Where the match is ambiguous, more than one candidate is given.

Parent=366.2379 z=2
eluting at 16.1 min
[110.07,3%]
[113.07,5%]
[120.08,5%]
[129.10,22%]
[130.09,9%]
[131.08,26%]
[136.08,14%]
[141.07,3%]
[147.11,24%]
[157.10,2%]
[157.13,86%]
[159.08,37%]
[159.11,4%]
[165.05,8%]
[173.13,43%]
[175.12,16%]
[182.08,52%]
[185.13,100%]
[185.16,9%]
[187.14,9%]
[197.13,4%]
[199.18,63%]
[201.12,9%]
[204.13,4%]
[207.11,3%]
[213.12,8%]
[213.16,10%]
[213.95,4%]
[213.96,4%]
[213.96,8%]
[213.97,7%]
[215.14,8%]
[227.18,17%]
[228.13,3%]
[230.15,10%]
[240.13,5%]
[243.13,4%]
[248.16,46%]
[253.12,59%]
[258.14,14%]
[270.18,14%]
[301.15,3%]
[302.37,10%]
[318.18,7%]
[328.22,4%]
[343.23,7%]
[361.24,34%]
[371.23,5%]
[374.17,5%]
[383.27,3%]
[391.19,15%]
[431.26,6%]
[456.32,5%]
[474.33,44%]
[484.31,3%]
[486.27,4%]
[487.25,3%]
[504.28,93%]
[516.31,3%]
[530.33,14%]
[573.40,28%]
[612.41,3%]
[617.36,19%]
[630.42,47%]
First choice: TGVILTK, probability 0.99
Cleavages seen: 6 of 6
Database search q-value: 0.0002
Taxon: Legionella pneumophila
Cleavage: one end was not made by the enzyme
Peak annotations: 147.11 -> y1, 248.16 -> y2, 361.24 -> y3, 474.33 -> y4, 573.40 -> y5, 630.42 -> y6, 159.08 -> b2, 258.14 -> b3, 371.23 -> b4, 484.31 -> b5, 129.10 -> y1-H2O, 130.09 -> y1-NH3, 343.23 -> y3-H2O, 456.32 -> y4-H2O, 612.41 -> y6-H2O, 141.07 -> b2-H2O, 240.13 -> b3-H2O, 131.08 -> a2, 230.15 -> a3, 270.18 -> int GVI, 328.22 -> int ILT, 383.27 -> int GVIL

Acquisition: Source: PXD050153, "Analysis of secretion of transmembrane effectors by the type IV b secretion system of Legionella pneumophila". Material from Legionella pneumophila was analysed. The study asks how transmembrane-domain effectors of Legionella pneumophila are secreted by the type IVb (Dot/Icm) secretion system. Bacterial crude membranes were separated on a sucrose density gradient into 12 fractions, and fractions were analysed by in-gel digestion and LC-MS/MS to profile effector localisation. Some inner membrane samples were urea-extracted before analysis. Peptides were generated by digestion with trypsin. MS instrument: Q Exactive | fragmentation: HCD.